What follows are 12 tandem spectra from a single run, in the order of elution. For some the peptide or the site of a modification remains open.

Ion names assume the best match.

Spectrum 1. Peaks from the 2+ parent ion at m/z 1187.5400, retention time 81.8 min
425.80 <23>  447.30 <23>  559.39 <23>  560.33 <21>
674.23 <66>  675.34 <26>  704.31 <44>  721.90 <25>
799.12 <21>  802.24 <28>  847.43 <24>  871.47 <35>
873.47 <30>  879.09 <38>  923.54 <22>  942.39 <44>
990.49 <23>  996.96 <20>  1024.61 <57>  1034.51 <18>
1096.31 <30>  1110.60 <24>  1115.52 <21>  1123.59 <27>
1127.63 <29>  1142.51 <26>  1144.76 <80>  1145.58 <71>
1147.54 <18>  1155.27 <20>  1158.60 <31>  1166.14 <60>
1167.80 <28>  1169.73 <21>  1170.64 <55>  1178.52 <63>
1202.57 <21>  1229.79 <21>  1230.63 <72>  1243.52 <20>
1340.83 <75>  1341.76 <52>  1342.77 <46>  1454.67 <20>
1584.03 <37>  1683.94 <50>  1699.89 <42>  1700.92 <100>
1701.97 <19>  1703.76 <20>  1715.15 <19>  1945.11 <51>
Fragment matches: y9 (1144.76) | y10 (1243.52) | y11 (1340.83) | y14 (1699.89) | b3 (559.39) | b4 (674.23) | b5 (802.24) | b6 (873.47) | b9 (1229.79) | b11 (1454.67) | b12 (1584.03) | y9-NH3 (1127.63) | p-H2O++ (1178.52) | b4 iso1 (675.34) | y9 iso1 (1145.58) | y11 iso1 (1341.76)
Top hit: [TMT6plex]-AEEDQAC[Carbamidomethyl]PVPQEEEEEVR isolated at M+1 - secure, 99%
Protein: Adiponectin receptor protein 1 (Adipor1, Q91VH1)
Measured neutral mass: 2373.065 Da (M+1 peak)

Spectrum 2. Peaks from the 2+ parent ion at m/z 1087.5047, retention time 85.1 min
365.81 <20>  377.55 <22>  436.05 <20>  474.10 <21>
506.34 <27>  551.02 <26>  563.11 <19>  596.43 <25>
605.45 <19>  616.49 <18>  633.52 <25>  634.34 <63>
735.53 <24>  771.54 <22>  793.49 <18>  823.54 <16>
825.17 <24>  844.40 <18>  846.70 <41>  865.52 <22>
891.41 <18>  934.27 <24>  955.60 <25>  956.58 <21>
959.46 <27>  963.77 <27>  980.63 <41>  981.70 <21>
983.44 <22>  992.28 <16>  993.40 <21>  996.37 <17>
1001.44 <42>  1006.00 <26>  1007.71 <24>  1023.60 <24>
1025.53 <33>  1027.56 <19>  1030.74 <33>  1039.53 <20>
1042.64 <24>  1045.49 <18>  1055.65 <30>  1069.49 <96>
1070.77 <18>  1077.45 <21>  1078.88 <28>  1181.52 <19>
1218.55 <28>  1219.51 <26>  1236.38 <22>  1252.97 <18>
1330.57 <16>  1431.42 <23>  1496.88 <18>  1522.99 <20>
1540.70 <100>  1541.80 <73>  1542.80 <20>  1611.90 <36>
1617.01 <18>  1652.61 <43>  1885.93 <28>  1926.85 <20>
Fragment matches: y12 (1218.55) | y15 (1540.70) | b3 (633.52) | b6 (955.60) | b11 (1496.88) | b12 (1611.90) | b3-NH3 (616.49) | a3 (605.45) | y12 iso1 (1219.51) | y15 iso1 (1541.80)
Top hit: [TMT6plex]-FQQPPQPEGEEDASDGGR isolated at M+1 - uncertain, 55%
Measured neutral mass: 2172.995 Da (M+1 peak)

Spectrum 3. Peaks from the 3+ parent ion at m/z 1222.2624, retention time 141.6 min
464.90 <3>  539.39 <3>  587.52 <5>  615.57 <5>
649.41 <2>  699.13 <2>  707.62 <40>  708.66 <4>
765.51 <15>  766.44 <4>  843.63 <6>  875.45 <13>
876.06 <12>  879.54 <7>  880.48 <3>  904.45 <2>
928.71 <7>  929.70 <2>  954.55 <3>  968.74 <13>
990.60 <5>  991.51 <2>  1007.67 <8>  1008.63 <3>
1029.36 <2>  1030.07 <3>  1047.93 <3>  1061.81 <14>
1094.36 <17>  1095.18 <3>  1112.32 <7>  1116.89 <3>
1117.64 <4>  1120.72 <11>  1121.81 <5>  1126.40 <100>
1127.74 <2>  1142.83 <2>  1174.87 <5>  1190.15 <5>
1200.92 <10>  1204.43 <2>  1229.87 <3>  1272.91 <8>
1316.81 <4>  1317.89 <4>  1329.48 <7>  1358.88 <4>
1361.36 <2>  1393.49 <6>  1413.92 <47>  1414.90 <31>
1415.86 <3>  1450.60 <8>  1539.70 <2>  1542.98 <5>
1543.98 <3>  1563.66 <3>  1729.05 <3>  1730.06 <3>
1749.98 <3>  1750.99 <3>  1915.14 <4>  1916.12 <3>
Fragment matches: -
Top hit: no reliable match
Measured neutral mass: 3663.765 Da

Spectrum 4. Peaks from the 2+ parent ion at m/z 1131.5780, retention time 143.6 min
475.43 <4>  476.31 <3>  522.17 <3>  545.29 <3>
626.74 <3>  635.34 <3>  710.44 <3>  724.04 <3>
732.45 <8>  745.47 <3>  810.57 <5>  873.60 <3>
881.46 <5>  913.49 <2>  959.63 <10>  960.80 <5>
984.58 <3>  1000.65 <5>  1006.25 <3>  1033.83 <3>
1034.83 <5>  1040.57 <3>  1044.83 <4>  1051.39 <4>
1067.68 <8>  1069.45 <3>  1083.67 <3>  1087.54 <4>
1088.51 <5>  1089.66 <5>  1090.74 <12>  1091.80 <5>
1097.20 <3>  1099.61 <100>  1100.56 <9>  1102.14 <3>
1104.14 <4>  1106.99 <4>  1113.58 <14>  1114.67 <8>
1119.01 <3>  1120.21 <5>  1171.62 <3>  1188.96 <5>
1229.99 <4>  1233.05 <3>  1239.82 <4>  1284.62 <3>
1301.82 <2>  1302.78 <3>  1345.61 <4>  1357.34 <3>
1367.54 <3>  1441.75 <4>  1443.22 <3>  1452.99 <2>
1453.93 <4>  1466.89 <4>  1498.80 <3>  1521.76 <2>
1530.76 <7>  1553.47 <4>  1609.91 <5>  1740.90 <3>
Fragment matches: y6 (732.45) | y8 (959.63) | b4 (710.44) | b10 (1302.78) | y11-NH3 (1171.62) | b10-H2O (1284.62) | b13-NH3 (1609.91) | y10-H2O or b8-NH3 (1113.58) | y8 iso1 (960.80)
Top hit: [TMT6plex]-YM[Oxidation]IGVTYGGDNIPLSPYR isolated at M+1 - favoured, 65%
Measured neutral mass: 2261.141 Da (M+1 peak)

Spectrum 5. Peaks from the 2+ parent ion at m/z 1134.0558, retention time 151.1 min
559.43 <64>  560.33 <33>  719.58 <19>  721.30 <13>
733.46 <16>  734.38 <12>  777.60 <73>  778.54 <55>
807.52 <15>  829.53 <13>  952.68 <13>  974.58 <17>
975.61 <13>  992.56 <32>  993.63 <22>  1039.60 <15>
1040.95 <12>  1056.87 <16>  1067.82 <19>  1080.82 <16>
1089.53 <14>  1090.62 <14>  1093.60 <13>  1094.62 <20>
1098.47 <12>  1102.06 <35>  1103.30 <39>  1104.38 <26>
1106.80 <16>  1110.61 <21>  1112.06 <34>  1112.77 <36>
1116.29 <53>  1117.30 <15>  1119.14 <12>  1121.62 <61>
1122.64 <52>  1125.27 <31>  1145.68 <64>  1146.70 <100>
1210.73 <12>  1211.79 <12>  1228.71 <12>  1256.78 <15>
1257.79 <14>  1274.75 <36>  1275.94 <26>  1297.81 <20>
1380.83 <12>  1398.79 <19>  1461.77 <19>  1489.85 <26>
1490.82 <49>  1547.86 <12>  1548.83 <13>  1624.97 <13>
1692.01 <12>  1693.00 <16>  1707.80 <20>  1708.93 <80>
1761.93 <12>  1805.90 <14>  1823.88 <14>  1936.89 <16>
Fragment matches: y6 (777.60) | y10 (1145.68) | y11 (1274.75) | y13 (1547.86) | y14 (1707.80) | b3 (559.43) | b4 (719.58) | b6 (992.56) | b7 (1121.62) | b11 (1489.85) | b13 (1692.01) | y11-H2O (1256.78) | y15-NH3 (1805.90) | a7 (1093.60) | a11 (1461.77) | b6-H2O or y8-NH3 (974.58) | b6 iso1 (993.63) | b7 iso1 (1122.64) | y11-H2O iso1 (1257.79) | y11 iso1 (1275.94) | y13 iso1 (1548.83)
Top hit: [TMT6plex]-TLDC[Carbamidomethyl]SWEPGVDTTLTWR isolated at M+1 - probable, 90%
Protein: Oncostatin-M-specific receptor subunit beta (Osmr, O70458)
Measured neutral mass: 2266.097 Da (M+1 peak)

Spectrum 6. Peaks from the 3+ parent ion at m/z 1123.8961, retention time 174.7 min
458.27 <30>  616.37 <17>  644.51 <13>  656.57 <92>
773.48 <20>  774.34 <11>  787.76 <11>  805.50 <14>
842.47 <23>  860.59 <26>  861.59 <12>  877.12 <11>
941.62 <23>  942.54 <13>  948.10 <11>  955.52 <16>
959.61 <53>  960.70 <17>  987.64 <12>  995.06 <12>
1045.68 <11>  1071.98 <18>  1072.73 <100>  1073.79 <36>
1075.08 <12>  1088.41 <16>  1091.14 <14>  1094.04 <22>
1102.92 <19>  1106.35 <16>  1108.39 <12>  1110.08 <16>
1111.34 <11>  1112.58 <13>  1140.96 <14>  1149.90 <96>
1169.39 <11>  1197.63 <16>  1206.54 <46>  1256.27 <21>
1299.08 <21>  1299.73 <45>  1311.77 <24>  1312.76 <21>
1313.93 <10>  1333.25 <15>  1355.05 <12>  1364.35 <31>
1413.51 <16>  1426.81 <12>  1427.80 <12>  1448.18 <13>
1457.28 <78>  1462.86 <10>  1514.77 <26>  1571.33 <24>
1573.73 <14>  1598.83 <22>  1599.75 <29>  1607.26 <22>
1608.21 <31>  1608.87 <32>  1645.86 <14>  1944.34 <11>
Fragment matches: y5 (805.50) | y9 (1311.77) | y9++ (656.57) | y10 (1426.81) | y11 (1573.73) | y11++ (787.76) | y17++ (1149.90) | y18++ (1206.54) | y20++ (1299.08) | y22++ (1413.51) | b2 (458.27) | b4 (644.51) | b5 (773.48) | b6 (860.59) | b7 (959.61) | b8 (1072.73) | y7-NH3 (987.64) | b6-H2O (842.47) | b7-H2O (941.62) | b5 iso1 (774.34) | b6 iso1 (861.59) | b7-H2O iso1 (942.54) | b7 iso1 (960.70) | b8 iso1 (1073.79) | y9 iso1 (1312.76) | y10 iso1 (1427.80)
Top hit: [TMT6plex]-LDSVESVLPYEYTAFDFC[Carbamidomethyl]QASEGK[TMT6plex]R - secure, 99%
Precursor mass error: +0.7 ppm
Protein: Transmembrane 9 superfamily member 2 (Tm9sf2, P58021)
Measured neutral mass: 3368.666 Da

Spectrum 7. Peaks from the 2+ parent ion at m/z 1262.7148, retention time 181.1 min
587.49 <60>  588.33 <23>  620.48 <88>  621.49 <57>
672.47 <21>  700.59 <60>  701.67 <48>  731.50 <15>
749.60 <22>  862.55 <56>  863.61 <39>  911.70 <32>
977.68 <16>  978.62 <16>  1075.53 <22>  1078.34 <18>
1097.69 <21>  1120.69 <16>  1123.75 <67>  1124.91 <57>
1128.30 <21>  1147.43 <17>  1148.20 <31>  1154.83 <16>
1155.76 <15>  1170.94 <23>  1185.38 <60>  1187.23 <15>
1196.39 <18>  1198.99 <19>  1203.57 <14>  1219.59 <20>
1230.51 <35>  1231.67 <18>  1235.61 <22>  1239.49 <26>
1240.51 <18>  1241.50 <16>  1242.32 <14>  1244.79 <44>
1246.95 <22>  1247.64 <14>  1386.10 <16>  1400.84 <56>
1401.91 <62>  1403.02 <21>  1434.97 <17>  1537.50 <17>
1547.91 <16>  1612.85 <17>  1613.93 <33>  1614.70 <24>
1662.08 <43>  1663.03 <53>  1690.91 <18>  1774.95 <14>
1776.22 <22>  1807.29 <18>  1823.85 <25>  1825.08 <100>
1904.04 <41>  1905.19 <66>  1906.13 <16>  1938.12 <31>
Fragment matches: y3 (620.48) | y4 (749.60) | y5 (862.55) | y6 (977.68) | y9 (1400.84) | y11 (1612.85) | y13 (1823.85) | b1 (587.49) | b2 (700.59) | b4 (911.70) | b6 (1123.75) | b10 (1662.08) | b11 (1774.95) | b12 (1904.04) | y4-H2O (731.50) | a2 (672.47) | b1 iso1 (588.33) | y5 iso1 (863.61) | b6 iso1 (1124.91) | b10 iso1 (1663.03)
Top hit: [TMT6plex]-K[TMT6plex]IPNPDFFEDLEPFK[TMT6plex] isolated at M+1 - secure, 99%
Protein: Calnexin (Canx, P35564)
Measured neutral mass: 2523.415 Da (M+1 peak)

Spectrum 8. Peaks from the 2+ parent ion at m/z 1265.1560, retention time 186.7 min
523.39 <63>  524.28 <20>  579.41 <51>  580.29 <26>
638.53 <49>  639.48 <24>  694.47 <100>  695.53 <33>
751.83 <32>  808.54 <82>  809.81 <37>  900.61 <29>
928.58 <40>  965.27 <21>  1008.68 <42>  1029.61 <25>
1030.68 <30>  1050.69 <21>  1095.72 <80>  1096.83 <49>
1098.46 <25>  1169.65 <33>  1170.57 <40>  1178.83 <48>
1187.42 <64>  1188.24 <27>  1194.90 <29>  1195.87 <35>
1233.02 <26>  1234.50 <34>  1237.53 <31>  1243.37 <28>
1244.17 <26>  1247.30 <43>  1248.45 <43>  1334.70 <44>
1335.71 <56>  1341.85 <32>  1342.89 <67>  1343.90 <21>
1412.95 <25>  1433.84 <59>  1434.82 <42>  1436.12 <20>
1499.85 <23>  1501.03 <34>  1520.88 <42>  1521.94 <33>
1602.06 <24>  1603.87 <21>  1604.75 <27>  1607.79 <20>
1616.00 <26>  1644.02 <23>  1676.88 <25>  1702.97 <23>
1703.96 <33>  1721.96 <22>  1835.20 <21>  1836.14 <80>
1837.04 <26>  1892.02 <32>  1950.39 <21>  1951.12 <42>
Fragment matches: y2 (523.39) | y3 (638.53) | y5 (808.54) | y7 (1008.68) | y8 (1095.72) | y9 (1194.90) | y10 (1341.85) | y11 (1412.95) | y12 (1499.85) | y15 (1835.20) | y16 (1950.39) | b3 (579.41) | b4 (694.47) | b6 (928.58) | b7 (1029.61) | b10 (1334.70) | b11 (1433.84) | b12 (1520.88) | b8-H2O (1098.46) | b9-H2O (1169.65) | b13-H2O (1603.87) | b14-H2O (1702.97) | a6 (900.61) | y2 iso1 (524.28) | y3 iso1 (639.48) | b4 iso1 (695.53) | y8 iso1 (1096.83) | b11 iso1 (1434.82) | b12 iso1 (1521.94)
Top hit: [TMT6plex]-YADDSFTSAFVSTVGIDFK[TMT6plex] isolated at M+1 - secure, 99%
Measured neutral mass: 2528.297 Da (M+1 peak)

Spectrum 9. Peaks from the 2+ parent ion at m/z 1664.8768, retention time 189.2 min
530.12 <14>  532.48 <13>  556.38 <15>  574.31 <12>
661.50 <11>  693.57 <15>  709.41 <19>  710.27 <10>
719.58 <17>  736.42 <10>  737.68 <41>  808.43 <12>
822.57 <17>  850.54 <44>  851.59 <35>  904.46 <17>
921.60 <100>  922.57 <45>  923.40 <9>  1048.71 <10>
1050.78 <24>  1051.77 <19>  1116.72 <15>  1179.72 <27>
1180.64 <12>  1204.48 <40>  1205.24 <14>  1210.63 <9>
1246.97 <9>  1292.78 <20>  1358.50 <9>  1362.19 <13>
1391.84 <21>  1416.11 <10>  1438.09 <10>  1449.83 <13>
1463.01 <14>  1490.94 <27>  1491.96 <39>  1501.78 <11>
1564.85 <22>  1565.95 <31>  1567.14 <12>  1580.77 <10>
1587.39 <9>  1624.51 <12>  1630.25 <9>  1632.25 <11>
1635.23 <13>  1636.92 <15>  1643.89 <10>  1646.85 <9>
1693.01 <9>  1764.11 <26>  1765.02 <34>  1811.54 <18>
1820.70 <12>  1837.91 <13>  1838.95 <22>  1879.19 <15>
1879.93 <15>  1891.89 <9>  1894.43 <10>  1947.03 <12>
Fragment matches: y3 (532.48) | y4 (661.50) | y5 (808.43) | y7 (1050.78) | y8 (1179.72) | y9 (1292.78) | y10 (1391.84) | y11 (1490.94) | y13 (1693.01) | y14 (1764.11) | y15 (1879.19) | y20++ (1204.48) | b4 (574.31) | b6 (850.54) | b7 (921.60) | b12 (1449.83) | b13 (1564.85) | b16 (1837.91) | b4-H2O (556.38) | a5 (709.41) | a6 (822.57) | b7 iso1 (922.57) | y7 iso1 (1051.77) | y8 iso1 (1180.64) | y14 iso1 (1765.02)
Top hit: [TMT6plex]-GSVTYIAPPGNYDASDVVLELEFEGVK[TMT6plex] isolated at M+1 - secure, 99%
Protein: V-type proton ATPase catalytic subunit A (Atp6v1a, P50516)
Measured neutral mass: 3327.739 Da (M+1 peak)

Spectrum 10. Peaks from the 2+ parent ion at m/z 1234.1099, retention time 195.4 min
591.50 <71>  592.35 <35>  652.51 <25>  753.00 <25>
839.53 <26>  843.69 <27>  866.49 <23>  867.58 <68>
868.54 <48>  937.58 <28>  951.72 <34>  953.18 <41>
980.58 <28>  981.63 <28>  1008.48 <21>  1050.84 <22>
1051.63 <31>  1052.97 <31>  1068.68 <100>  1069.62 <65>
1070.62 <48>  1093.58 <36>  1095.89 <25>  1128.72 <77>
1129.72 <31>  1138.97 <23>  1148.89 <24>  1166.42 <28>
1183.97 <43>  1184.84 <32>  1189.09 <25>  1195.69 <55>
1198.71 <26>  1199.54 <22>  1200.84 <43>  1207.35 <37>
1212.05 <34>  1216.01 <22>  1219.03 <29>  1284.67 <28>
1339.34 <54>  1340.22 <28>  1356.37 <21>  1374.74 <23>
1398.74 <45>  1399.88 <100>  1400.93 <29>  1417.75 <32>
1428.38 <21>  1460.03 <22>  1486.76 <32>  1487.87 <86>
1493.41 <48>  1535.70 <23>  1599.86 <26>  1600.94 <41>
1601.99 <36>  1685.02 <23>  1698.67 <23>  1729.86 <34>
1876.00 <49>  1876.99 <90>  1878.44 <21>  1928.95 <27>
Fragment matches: y5 (652.51) | y7 (866.49) | y8 (937.58) | y9 (1068.68) | y12 (1399.88) | y13 (1486.76) | y14 (1599.86) | y16 (1876.00) | b3 (591.50) | b5 (867.58) | b6 (980.58) | b10 (1398.74) | b12 (1600.94) | a5 (839.53) | b3 iso1 (592.35) | b5 iso1 (868.54) | y9 iso1 (1069.62) | y12 iso1 (1400.93) | b12 iso1 (1601.99)
Top hit: [TMT6plex]-VFDFELSSEDMATLLSYNR isolated at M+1 - secure, 99%
Protein: aldose reductase (Akr1b1, Q5U415)
Measured neutral mass: 2466.205 Da (M+1 peak)

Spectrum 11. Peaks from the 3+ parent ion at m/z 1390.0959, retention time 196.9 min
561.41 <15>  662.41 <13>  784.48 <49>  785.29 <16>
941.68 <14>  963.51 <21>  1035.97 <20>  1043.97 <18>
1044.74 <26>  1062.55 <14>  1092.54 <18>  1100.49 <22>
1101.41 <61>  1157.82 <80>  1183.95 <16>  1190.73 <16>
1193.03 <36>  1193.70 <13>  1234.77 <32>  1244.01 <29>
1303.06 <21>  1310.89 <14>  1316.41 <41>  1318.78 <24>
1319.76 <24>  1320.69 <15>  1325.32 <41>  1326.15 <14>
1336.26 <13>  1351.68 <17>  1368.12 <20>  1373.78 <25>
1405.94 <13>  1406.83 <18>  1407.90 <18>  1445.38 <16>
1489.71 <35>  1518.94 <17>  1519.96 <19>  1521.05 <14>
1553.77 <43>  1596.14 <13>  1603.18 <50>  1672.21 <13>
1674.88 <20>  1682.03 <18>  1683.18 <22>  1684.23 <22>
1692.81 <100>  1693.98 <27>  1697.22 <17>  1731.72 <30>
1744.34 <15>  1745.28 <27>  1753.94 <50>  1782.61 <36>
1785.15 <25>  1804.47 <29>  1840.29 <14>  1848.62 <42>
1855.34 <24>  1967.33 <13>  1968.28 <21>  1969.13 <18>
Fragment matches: y5 (561.41) | y6 (662.41) | y9 (963.51) | y10 (1062.55) | y11 (1190.73) | y13 (1318.78) | y14 (1405.94) | y15 (1518.94) | y16 (1682.03) | b6 (941.68) | b9 (1234.77) | b18++ (1101.41) | b19++ (1157.82) | b20++ (1193.03) | b21++ (1244.01) | b22++ (1325.32) | b26++ (1489.71) | b27++ (1553.77) | b28++ (1603.18) | b30++ (1697.22) | b31++ (1753.94) | b32++ (1804.47) | y32-H2O++ (1683.18) | b22-H2O++ (1316.41) | b17++ or y10-H2O (1044.74) | y13 iso1 (1319.76) | y15 iso1 (1519.96)
Top hit: [TMT6plex]-N[Deamidated]EPVDRPPVLLIANSQNILATYLSGAQVSTITPTSTR isolated at M+1 - uncertain, 45%; alternatively [TMT6plex]-NEPVDRPPVLLIAN[Deamidated]SQNILATYLSGAQVSTITPTSTR isolated at M+1 - outside chance, 20%; alternatively [TMT6plex]-NEPVDRPPVLLIANSQN[Deamidated]ILATYLSGAQVSTITPTSTR isolated at M+1 - outside chance, 20%
Protein: Prolow-density lipoprotein receptor-related protein 1 (Lrp1, Q91ZX7)
Measured neutral mass: 4167.266 Da (M+1 peak)

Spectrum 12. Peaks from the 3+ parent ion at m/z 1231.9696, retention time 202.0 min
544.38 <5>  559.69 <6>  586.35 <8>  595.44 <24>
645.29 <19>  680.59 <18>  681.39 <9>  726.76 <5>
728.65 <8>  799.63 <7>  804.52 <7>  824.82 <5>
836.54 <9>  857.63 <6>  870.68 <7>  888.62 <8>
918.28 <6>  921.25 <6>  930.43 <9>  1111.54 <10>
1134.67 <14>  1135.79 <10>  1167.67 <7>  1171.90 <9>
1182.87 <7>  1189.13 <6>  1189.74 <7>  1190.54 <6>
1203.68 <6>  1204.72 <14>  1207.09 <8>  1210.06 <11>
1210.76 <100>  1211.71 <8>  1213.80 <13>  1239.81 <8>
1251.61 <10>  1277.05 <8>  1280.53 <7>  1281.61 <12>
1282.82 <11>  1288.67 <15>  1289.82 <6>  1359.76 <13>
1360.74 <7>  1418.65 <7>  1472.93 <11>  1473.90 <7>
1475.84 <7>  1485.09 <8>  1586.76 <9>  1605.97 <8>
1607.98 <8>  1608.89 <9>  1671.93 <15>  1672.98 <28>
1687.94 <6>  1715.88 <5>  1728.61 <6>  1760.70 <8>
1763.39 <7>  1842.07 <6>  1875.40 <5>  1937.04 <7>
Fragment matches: y9 (1134.67) | y10 (1281.61) | y11 (1418.65) | y12 (1475.84) | y14 (1671.93) | y14++ (836.54) | y20++ (1167.67) | b8 (888.62) | b11 (1189.74) | b11++ (595.44) | b12 (1288.67) | b13 (1359.76) | b13++ (680.59) | b14 (1472.93) | b23++ (1207.09) | b18-H2O++ (921.25) | a4 (544.38) | b18++ or y25-NH3+++ (930.43) | y19++ or y32-NH3+++ (1111.54) | y9 iso1 (1135.79) | b12 iso1 (1289.82) | b13 iso1 (1360.74) | b14 iso1 (1473.90)
Top hit: [TMT6plex]-DLGGSSAATEAVAILTATYPVGHM[Oxidation]PYGWLTEIR isolated at M+1 - probable, 90%
Measured neutral mass: 3692.887 Da (M+1 peak)

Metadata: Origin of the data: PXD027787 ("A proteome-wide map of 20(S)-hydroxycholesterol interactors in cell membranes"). The sample was prepared from Mus musculus. The sample: strain: NIH3T3; material: cell lysate; extract: biotinylated 20(S)-hydroxycholesterol probe pulldown; method: TMT10plex labelling, real-time search. Enzyme: trypsin. Peptide fragmentation: CID. Fragments were measured at unit resolution, so match them within 0.5 m/z.